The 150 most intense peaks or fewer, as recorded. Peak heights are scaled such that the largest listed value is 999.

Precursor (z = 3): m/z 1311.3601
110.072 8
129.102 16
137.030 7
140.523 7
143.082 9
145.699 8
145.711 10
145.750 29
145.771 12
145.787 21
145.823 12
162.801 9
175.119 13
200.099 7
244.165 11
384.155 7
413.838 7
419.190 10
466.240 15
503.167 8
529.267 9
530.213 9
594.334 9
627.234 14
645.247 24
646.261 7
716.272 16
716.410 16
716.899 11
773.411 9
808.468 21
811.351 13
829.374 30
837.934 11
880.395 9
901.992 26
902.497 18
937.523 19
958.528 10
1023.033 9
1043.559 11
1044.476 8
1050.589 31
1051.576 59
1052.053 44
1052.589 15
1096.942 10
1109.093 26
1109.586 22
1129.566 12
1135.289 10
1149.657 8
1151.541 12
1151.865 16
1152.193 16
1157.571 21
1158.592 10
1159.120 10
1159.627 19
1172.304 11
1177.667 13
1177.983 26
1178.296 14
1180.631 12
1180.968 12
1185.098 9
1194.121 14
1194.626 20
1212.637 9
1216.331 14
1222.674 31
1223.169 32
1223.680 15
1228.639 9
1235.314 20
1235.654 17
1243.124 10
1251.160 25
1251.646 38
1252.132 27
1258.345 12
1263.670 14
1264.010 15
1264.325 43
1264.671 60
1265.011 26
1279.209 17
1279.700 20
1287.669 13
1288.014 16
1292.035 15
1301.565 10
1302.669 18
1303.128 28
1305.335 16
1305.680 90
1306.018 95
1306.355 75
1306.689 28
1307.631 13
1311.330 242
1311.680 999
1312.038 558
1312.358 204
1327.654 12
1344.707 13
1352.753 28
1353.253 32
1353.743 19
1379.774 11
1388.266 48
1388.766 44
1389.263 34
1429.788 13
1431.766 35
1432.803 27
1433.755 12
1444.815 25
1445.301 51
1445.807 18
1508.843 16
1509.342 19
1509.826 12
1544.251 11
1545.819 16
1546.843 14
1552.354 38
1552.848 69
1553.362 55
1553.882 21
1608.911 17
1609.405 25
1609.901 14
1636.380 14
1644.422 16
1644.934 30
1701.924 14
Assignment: AASGDQDALSQLAFIKVDWLKENPANVIETLKQYR
Probability: 0.99
Elemental formula: C176H279N47O55; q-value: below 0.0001; Source protein: Sel1 domain protein repeat-containing protein (Amuc_2163, B2UPU2)
Fragment annotation:
143.082 b2+
175.119 y1+
384.155 b5-H2O+
466.240 y3+
530.213 b6+
594.334 y4+
627.234 b7-H2O+
645.247 b7+
716.272 b8+
716.410 y12++
773.411 y13++
808.468 y6+
811.351 b9-H2O+
829.374 b9+
837.934 y14++
901.992 y15++
902.497 y15++ isotope
937.523 y7+
958.528 y16++
1044.476 b11+
1050.589 y8+
1051.576 y17++
1109.093 y18++
1109.586 y18++ isotope
1149.657 y9+
1185.098 b22-H2O++
1194.121 b22++
1194.626 b22++ isotope
1222.674 y20++
1223.169 y20++ isotope
1223.680 y20++ 2nd isotope
1251.160 b23++
1279.209 y21++
1279.700 y21++ isotope
1305.335 precursor-H2O+++
1305.680 precursor-NH3+++
1306.018 precursor-NH3+++ isotope
1306.355 precursor-NH3+++ 2nd isotope
1306.689 precursor-NH3+++ 3rd isotope
1352.753 y22++
1353.253 y22++ isotope
1379.774 y23-NH3++
1388.266 y23++
1388.766 y23++ isotope
1389.263 y23++ 2nd isotope
1444.815 y24++
1508.843 y25++
1509.342 y25++ isotope
1545.819 y13+
1552.354 y26++
1552.848 y26++ isotope
1553.362 y26++ 2nd isotope
1608.911 y27++
1609.405 y27++ isotope
1609.901 y27++ 2nd isotope
1644.422 y28++
1644.934 y28++ isotope
1701.924 y29++

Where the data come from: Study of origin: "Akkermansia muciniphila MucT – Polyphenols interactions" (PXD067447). The sample derives from Akkermansia muciniphila ATCC BAA-835. Digestion was done with trypsin. The mass spectrometer used was Orbitrap Exploris 480, with HCD as the fragmentation method.